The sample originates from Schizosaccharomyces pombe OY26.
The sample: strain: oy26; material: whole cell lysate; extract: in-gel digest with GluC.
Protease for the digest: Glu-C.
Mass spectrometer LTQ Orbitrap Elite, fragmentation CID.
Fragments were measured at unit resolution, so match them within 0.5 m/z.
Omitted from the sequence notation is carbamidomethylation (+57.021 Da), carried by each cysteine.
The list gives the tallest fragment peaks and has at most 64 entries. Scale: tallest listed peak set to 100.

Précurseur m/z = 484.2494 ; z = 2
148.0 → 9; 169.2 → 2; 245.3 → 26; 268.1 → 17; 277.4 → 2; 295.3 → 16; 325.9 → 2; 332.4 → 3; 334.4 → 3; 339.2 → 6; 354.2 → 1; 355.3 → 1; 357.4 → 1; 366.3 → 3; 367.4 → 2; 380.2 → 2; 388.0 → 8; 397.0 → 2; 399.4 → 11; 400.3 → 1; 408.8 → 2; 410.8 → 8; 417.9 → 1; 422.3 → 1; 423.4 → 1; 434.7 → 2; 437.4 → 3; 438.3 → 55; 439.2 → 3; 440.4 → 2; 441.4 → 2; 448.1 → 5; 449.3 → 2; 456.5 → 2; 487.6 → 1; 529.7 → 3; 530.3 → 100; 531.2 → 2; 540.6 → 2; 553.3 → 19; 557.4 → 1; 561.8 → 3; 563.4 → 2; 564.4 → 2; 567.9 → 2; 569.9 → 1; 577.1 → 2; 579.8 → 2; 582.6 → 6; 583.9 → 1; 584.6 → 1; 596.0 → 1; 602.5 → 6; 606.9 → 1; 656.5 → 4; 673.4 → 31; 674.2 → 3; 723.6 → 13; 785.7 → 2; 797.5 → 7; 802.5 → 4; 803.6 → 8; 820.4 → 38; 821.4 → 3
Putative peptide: AVPAVPGMPE - 99%
Theoretical neutral mass: 966.4845 Da
Matched intensity: 59%
Backbone bonds with an ion: 6 of 9
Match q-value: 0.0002
Protein match: Polyadenylate-binding protein, cytoplasmic and nuclear (pab1, P31209)
Position in protein: 561-570
Species: Schizosaccharomyces pombe
Residues the ladder does not order: A1-V2, P6-M8
Peaks accounted for: 148.0 = y1, 245.3 = y2, 530.3 = y5, 797.5 = y8, 268.1 = b3, 339.2 = b4, 438.3 = b5, 723.6 = b8, 820.4 = b9, 802.5 = b9-H2O, 439.2 = b5 isotope, 531.2 = y5 isotope, 821.4 = b9 isotope